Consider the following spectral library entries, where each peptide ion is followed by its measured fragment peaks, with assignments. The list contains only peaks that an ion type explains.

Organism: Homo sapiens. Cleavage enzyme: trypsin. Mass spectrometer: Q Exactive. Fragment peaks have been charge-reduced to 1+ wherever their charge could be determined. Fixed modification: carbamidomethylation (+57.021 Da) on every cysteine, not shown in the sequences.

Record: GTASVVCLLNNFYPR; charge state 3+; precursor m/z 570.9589
120.081 100 Imm-F
131.081 36 a_2
133.043 33 Imm-C(cam)
136.075 69 Imm-Y
141.065 33 b_2-H2O
159.076 40 b_2
159.112 11 internal SV-CO
175.118 34 y_1
187.108 11 internal SV
212.103 34 b_3-H2O
228.133 9 internal LN
246.127 36 internal CL-CO
255.144 32 y_2-NH3
260.108 11 internal VC
272.171 56 y_2
274.120 11 internal CL
283.142 10 y_4-NH3++
398.203 13 b_5-H2O
435.235 45 y_3
582.303 41 y_4
657.300 13 b_7-H2O
696.350 43 y_5
770.399 10 b_8-H2O
793.359 14 y_6-NH3
810.393 94 y_6
923.476 45 y_7
Conf.: confident, 99%